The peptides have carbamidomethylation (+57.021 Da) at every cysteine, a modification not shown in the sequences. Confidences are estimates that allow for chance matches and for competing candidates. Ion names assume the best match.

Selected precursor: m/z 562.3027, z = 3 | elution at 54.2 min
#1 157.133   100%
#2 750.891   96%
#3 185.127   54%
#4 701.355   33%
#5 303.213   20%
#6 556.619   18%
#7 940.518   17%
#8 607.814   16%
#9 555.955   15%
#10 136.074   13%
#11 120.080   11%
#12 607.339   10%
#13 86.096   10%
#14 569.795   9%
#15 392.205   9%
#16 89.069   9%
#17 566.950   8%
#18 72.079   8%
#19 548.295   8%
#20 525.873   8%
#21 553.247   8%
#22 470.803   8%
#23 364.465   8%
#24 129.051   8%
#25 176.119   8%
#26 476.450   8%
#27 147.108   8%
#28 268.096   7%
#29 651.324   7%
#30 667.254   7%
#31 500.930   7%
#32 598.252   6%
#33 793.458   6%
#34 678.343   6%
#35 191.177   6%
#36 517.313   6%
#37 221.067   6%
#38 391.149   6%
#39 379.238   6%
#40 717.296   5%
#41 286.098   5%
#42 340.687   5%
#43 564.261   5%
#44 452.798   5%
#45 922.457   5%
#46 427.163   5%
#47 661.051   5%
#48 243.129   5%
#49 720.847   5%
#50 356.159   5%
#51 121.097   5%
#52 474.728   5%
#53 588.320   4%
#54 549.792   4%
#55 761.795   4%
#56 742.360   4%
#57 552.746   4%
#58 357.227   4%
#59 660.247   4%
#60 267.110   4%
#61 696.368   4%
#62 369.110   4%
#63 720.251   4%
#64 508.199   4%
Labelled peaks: 303.213 y2 +KR | 517.313 y4 +VD | 340.687 y5++ +Y | 793.458 y6 +I | 940.518 y7 +F | 549.792 y9++ +SA | 701.355 y12++ +TSD | 750.891 y13++ +V | 500.930 y13+++ | 185.127 b2 +AI | 157.133 a2 | 556.619 precursor-NH3+++ | 72.079 Imm-V | 86.096 Imm-L/I | 120.080 Imm-F | 136.074 Imm-Y
Proposed peptides:
  AIVTSDSAFIYVDKR (confident, 99%)
PTMs: none; Formula: C76H121N19O24; Precursor mass error: +1.8 ppm; Share of listed intensity explained: 57%; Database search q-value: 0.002; Protein match: Putative Xaa-Pro aminopeptidase P (L484_009039, W9RAY7); Position in protein: 218-232; Stretches of unproven order: A1-I2, T4-D6, S7-A8, V12-D13, K14-R15

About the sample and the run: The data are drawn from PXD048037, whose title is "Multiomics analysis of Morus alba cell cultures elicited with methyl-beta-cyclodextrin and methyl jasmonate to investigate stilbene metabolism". Taxon: Morus alba. Sample details: material: suspension culture cells; extract: total protein, phenol extraction, tryptic digest. Enzymatic digestion was performed using trypsin. The mass spectrometer used was 6550 iFunnel Q-TOF LC/MS, with CID as the fragmentation method.